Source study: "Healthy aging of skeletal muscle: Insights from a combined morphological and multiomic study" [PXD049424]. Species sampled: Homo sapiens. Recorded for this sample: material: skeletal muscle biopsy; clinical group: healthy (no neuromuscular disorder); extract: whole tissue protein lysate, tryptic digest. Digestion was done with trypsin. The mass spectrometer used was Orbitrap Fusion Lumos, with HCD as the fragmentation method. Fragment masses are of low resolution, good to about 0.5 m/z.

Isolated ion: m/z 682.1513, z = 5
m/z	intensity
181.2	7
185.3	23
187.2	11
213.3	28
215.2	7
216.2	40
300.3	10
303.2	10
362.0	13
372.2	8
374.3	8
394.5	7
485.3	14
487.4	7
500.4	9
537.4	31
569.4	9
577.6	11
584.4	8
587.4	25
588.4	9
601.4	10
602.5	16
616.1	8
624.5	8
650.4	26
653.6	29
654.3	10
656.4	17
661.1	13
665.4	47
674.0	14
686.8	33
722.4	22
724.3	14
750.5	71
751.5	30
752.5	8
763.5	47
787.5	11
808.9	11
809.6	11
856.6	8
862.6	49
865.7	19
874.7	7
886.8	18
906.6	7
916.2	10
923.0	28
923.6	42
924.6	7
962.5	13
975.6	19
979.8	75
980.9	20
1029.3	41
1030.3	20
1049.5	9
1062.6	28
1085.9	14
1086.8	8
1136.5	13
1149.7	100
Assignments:
- y3, 374.3
- y4, 487.4
- y5, 624.5
- y6, 787.5
- y6^2+, 394.5
- y15^2+, 865.7
- y15^3+, 577.6
- y16^3+, 616.1
- y17^2+, 979.8
- y17^3+, 653.6
- y18^2+, 1029.3
- y18^3+, 686.8
- y19^2+, 1085.9
- y19^3+, 724.3
- b4, 500.4
- b5, 587.4
- b6, 750.5
- b8, 962.5
- b9, 1049.5
- y15-H2O^2+, 856.6
- a6, 722.4
- y7 or y24^3+, 886.8
- b10 or y20^2+, 1136.5
- b5 13C, 588.4
- b6 13C, 751.5
Putative peptide: IRTESYPDSSTLVIDIAERDDSGVYHINLK
Confidence: 99%
Mods: none | Theoretical neutral mass: 3405.7052 Da | Share of listed intensity explained: 39% | Cleavages seen: 14 of 29 | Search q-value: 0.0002 | From protein: Myosin-binding protein C, slow-type (MYBPC1, Q00872) | Residues: 573-602 | Organism: Homo sapiens | Neutral mass: 3405.720 Da | Order not shown by the fragments: I1-E4, P7-D8, S10-T11, I16-V24, N28-K30